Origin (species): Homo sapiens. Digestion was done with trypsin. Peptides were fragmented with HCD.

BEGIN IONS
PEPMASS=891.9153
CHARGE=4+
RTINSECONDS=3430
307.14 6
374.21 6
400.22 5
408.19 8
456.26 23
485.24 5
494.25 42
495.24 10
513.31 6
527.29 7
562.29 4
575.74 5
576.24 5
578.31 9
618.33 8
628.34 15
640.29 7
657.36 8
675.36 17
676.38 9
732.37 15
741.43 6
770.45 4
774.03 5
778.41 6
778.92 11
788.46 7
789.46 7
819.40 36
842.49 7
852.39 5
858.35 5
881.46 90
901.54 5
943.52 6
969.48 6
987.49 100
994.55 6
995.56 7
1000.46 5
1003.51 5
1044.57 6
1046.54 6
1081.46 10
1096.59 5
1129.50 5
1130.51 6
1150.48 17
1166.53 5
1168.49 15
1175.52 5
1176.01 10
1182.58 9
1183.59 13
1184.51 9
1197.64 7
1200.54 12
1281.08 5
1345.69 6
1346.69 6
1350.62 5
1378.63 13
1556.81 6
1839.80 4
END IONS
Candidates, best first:
  ASALGLGDGEEEAPPSRSDPDGGDSPLPASGGPLTC[Carbamidomethyl]K [fairly confident]
Modifications: carbamidomethylation on C36 | Elemental formula: C147H234N42O59S | Bonds covered: 12 of 36 | Protein match: Zinc finger protein 687 (ZNF687, Q8N1G0) | Position in protein: 1167-1203 | Species: Homo sapiens | Observed mass: 3563.632 Da
Peak labels: 307.14 (y2) | 400.22 (b5) | 408.19 (y3) | 485.24 (y10-H2O++) | 494.25 (y10++) | 513.31 (b6) | 618.33 (y5) | 732.37 (y7) | 819.40 (y8) | 969.48 (y10-H2O) | 987.49 (y10) | 1000.46 (b11) | 1129.50 (b12) | 1130.51 (b12 isotope) | 1175.52 (b25-H2O++) | 1176.01 (b25-H2O++ isotope) | 1184.51 (b25++) | 1197.64 (y12) | 1200.54 (b13)